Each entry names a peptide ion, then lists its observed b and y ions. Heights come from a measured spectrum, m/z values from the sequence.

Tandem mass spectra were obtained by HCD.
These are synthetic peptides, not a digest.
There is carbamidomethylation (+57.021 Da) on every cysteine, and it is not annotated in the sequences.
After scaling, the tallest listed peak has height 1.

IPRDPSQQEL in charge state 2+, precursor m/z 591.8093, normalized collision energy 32
132.102:0.32 (y_1)
389.203:0.16 (y_3)
461.741:0.31 (b_8^2+)
482.272:0.30 (b_4)
526.262:0.19 (b_9^2+)
535.267:0.31 (y_9^2+)
666.357:0.39 (b_6)
794.416:1.00 (b_7)
922.474:0.80 (b_8)
972.474:0.28 (y_8)
1051.517:0.27 (b_9)
1069.527:0.55 (y_9)

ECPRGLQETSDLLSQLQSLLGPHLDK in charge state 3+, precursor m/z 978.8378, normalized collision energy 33
147.113:0.10 (y_1)
262.140:0.17 (y_2)
290.081:0.24 (b_2)
375.224:0.13 (y_3)
512.283:0.17 (y_4)
536.248:0.05 (b_9^2+)
543.234:0.07 (b_4)
609.336:0.41 (y_5)
637.278:0.62 (b_11^2+)
666.357:1.00 (y_6)
693.820:0.30 (b_12^2+)
713.340:0.14 (b_6)
718.399:0.07 (y_13^2+)
750.362:0.18 (b_13^2+)
779.441:0.39 (y_7)
793.878:0.13 (b_14^2+)
841.398:0.20 (b_7)
892.525:0.27 (y_8)
914.449:0.06 (b_16^2+)
970.441:0.18 (b_8)
979.557:0.98 (y_9)
1071.489:0.07 (b_9)
1107.616:0.36 (y_10)
1220.700:0.37 (y_11)
1273.548:0.46 (b_11)
1348.758:0.12 (y_12)
1386.632:0.26 (b_12)
1435.790:0.35 (y_13)
1499.716:0.21 (b_13)
1548.874:0.07 (y_14)

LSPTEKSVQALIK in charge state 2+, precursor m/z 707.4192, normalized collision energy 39
147.113:1.00 (y_1)
201.123:0.28 (b_2)
260.197:0.66 (y_2)
373.281:0.17 (y_3)
399.224:0.03 (b_4)
421.735:0.04 (b_8^2+)
443.790:0.12 (y_8^2+)
444.318:0.22 (y_4)
485.764:0.02 (b_9^2+)
508.311:0.05 (y_9^2+)
528.266:0.03 (b_5)
558.835:0.19 (y_10^2+)
572.377:0.21 (y_5)
607.361:0.50 (y_11^2+)
650.877:0.16 (y_12^2+)
656.361:0.05 (b_6)
671.445:0.18 (y_6)
743.393:0.05 (b_7)
758.477:0.55 (y_7)
842.462:0.08 (b_8)
886.572:0.38 (y_8)
1015.615:0.28 (y_9)
1041.557:0.12 (b_10)
1116.662:0.21 (y_10)
1154.642:0.04 (b_11)
1213.715:0.12 (y_11)

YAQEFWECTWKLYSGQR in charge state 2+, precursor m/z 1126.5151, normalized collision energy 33
175.119:0.24 (y_1)
235.108:0.25 (b_2)
303.178:0.03 (y_2)
360.199:0.25 (y_3)
363.166:0.53 (b_3)
447.231:0.64 (y_4)
492.209:0.48 (b_4)
610.294:0.98 (y_5)
639.277:0.25 (b_5)
649.819:0.13 (y_10^2+)
714.340:0.16 (y_11^2+)
723.378:1.00 (y_6)
807.380:0.35 (y_12^2+)
825.357:0.17 (b_6)
851.473:0.78 (y_7)
880.914:0.46 (y_13^2+)
945.436:0.25 (y_14^2+)
954.399:0.16 (b_7)
1009.465:0.30 (y_15^2+)
1037.553:0.58 (y_8)
1044.983:0.24 (y_16^2+)
1114.430:0.05 (b_8)
1138.600:0.51 (y_9)
1215.478:0.02 (b_9)
1298.631:0.92 (y_10)
1427.674:0.90 (y_11)
1613.753:0.51 (y_12)
1642.736:0.06 (b_12)
1760.821:0.17 (y_13)
1889.864:0.06 (y_14)

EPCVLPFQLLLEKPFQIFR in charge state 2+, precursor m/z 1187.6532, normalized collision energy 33
175.119:0.10 (y_1)
387.133:0.04 (b_3)
435.271:0.05 (y_3)
486.202:0.08 (b_4)
807.451:0.35 (y_6)
888.514:0.37 (y_14^2+)
935.546:0.33 (y_7)
945.056:0.11 (y_15^2+)
1064.589:0.27 (y_8)
1177.673:0.30 (y_9)
1290.757:0.30 (y_10)
1403.841:0.18 (y_11)
1531.900:0.09 (y_12)
1678.968:0.08 (y_13)
1776.021:1.00 (y_14)
1889.105:0.11 (y_15)

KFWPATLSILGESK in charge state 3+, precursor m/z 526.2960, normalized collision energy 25
147.113:0.01 (y_1)
234.145:0.16 (y_2)
267.150:0.08 (y_5^2+)
276.171:0.01 (b_2)
280.155:0.04 (b_4^2+)
315.674:0.03 (b_5^2+)
323.692:0.07 (y_6^2+)
363.187:0.03 (y_3)
366.197:0.08 (b_6^2+)
367.208:0.07 (y_7^2+)
420.209:0.83 (y_4)
422.739:0.03 (b_7^2+)
423.750:0.05 (y_8^2+)
462.250:0.13 (b_3)
466.255:0.13 (b_8^2+)
474.274:0.01 (y_9^2+)
522.797:0.01 (b_9^2+)
533.293:1.00 (y_5)
558.319:0.04 (y_11^2+)
559.303:0.02 (b_4)
579.340:0.02 (b_10^2+)
630.340:0.17 (b_5)
646.377:0.34 (y_6)
731.388:0.48 (b_6)
733.409:0.84 (y_7)
844.472:0.21 (b_7)
846.493:0.15 (y_8)
931.504:0.23 (b_8)
947.541:0.06 (y_9)
1044.588:0.21 (b_9)

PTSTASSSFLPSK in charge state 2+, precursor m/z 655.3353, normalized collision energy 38
147.113:0.26 (y_1)
199.108:0.24 (b_2)
234.145:0.28 (y_2)
286.140:0.06 (b_3)
331.198:1.00 (y_3)
387.187:0.03 (b_4)
444.282:0.16 (y_4)
545.257:0.04 (b_6)
591.350:0.04 (y_5)
678.382:0.03 (y_6)
765.414:0.04 (y_7)
852.446:0.08 (y_8)
923.483:0.06 (y_9)
1024.531:0.05 (y_10)
1111.563:0.08 (y_11)
1212.611:0.04 (y_12)

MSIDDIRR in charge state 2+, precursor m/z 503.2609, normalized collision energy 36
175.119:1.00 (y_1)
219.080:0.39 (b_2)
280.169:0.76 (y_4^2+)
331.220:0.05 (y_2)
332.164:0.01 (b_3)
337.683:0.13 (y_5^2+)
394.225:0.25 (y_6^2+)
437.741:0.51 (y_7^2+)
444.304:0.30 (y_3)
447.191:0.04 (b_4)
559.331:0.20 (y_4)
562.218:0.06 (b_5)
674.358:0.17 (y_5)
787.442:0.09 (y_6)
831.403:0.11 (b_7)
874.474:0.10 (y_7)

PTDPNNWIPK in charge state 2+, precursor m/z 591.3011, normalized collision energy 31
147.113:0.13 (y_1)
199.108:0.20 (b_2)
244.166:1.00 (y_2)
314.135:0.29 (b_3)
329.190:0.01 (y_5^2+)
357.250:0.06 (y_3)
434.737:0.06 (y_7^2+)
492.251:0.02 (y_8^2+)
525.230:0.03 (b_5)
543.329:0.01 (y_4)
639.273:0.10 (b_6)
657.372:0.02 (y_5)
771.415:0.03 (y_6)
825.353:0.15 (b_7)
868.468:0.37 (y_7)
938.437:0.13 (b_8)
983.495:0.18 (y_8)
1084.542:0.16 (y_9)

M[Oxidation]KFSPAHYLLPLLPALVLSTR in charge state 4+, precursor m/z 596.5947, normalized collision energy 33
175.119:0.09 (y_1)
276.138:0.03 (b_2)
276.167:0.05 (y_2)
363.199:0.34 (y_3)
408.197:0.08 (b_7^2+)
428.766:1.00 (y_8^2+)
434.562:0.01 (b_11^3+)
476.283:0.80 (y_4)
485.308:0.04 (y_9^2+)
489.729:0.18 (b_8^2+)
510.238:0.02 (b_4)
546.271:0.33 (b_9^2+)
575.351:0.72 (y_5)
602.813:0.90 (b_10^2+)
651.339:0.58 (b_11^2+)
678.328:0.02 (b_6)
688.435:0.64 (y_6)
707.881:0.93 (b_12^2+)
759.472:0.41 (y_7)
764.423:0.58 (b_13^2+)
812.950:0.03 (b_14^2+)
848.468:0.13 (b_15^2+)
856.525:0.95 (y_8)
1091.534:0.05 (b_9)
1204.618:0.17 (b_10)

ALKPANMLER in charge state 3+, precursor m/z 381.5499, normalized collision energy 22
175.119:0.15 (y_1)
185.128:0.21 (b_2)
209.126:0.05 (y_3^2+)
274.647:0.06 (y_4^2+)
298.182:0.04 (b_6^2+)
304.162:0.57 (y_2)
313.223:0.02 (b_3)
363.702:0.01 (b_7^2+)
410.276:0.01 (b_4)
415.713:0.18 (y_7^2+)
417.246:0.82 (y_3)
479.761:1.00 (y_8^2+)
481.313:0.08 (b_5)
536.303:0.14 (y_9^2+)
548.286:0.30 (y_4)
595.356:0.34 (b_6)
726.397:0.10 (b_7)
733.366:0.03 (y_6)
830.419:0.22 (y_7)

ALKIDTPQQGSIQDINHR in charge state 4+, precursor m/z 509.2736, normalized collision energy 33
156.593:0.01 (y_2^2+)
175.119:0.30 (y_1)
185.128:0.29 (b_2)
213.614:0.02 (y_3^2+)
270.156:0.06 (y_4^2+)
312.178:0.22 (y_2)
313.223:0.08 (b_3)
321.695:0.03 (b_6^2+)
327.670:0.05 (y_5^2+)
328.174:0.03 (y_8^3+)
370.221:0.06 (b_7^2+)
391.699:0.25 (y_6^2+)
426.221:0.63 (y_3)
426.307:0.13 (b_4)
434.250:0.06 (b_8^2+)
448.241:0.23 (y_7^2+)
464.904:0.21 (y_12^3+)
491.757:0.20 (y_8^2+)
498.587:0.02 (y_13^3+)
520.268:0.80 (y_9^2+)
539.305:0.56 (y_4)
541.334:0.27 (b_5)
584.297:0.28 (y_10^2+)
617.322:0.02 (y_16^3+)
642.382:0.93 (b_6)
648.326:0.07 (y_11^2+)
654.332:1.00 (y_5)
696.853:0.13 (y_12^2+)
739.435:0.07 (b_7)
782.390:0.90 (y_6)
861.432:0.01 (y_15^2+)
861.955:0.02 (b_16^2+)
867.493:0.08 (b_8)
895.474:0.12 (y_7)
982.506:0.09 (y_8)
1039.528:0.13 (y_9)
1167.587:0.02 (y_10)

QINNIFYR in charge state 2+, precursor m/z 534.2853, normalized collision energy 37
175.119:0.45 (y_1)
242.150:0.05 (b_2)
338.182:0.55 (y_2)
356.193:0.02 (b_3)
470.236:0.01 (b_4)
485.251:0.82 (y_3)
598.335:0.32 (y_4)
712.378:0.33 (y_5)
826.421:1.00 (y_6)
939.505:0.10 (y_7)